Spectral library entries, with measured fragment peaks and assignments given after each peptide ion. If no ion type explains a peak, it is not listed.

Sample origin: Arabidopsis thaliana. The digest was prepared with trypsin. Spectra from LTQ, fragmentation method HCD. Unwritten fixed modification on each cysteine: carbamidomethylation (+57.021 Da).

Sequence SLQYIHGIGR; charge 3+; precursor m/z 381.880
101.071 77 Imm-Q
110.071 190 Imm-H
136.075 105 Imm-Y
173.128 999 a2
175.119 100 y1
201.123 197 b2
270.155 186 y5^2
402.245 210 y4
463.749 185 y8-NH3^2
539.303 153 y5
652.388 81 y6
Match probability: 99%